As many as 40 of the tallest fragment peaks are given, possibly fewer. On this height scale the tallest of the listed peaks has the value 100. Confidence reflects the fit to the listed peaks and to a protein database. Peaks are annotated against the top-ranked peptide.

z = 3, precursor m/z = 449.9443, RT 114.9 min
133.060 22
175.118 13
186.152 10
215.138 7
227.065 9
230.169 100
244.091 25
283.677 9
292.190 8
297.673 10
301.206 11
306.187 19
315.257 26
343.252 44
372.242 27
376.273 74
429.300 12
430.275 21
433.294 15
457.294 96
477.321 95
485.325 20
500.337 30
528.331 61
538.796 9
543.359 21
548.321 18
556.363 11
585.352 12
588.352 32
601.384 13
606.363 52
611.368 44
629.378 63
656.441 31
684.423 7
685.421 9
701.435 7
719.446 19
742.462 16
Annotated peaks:
  215.138 internal TL
  230.169 intact tag
  315.257 a1
  343.252 b1
  376.273 y1
  429.300 a2
  457.294 b2
  477.321 y2
  500.337 a3
  528.331 b3
  588.352 y3-H2O
  601.384 a4
  606.363 y3
  611.368 b4-H2O
  629.378 b4
  701.435 y4-H2O
  719.446 y4
  742.462 b5
Best candidate: [+229.1629]-INATLETK[+229.1629] (confidence 99%)
Modifications: a TMT 6/10/11-plex tag on the N-terminus and a TMT 6/10/11-plex tag on K8 | Mass error: -4.8 ppm | Intensity explained: 70% | Bonds covered: 7 of 7 | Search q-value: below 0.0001 | Precursor neutral mass: 1346.811 Da

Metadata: Organisms in this study: Mus musculus and Rattus norvegicus. Digestion protease: trypsin. For these measurements the instrument was Q Exactive HF.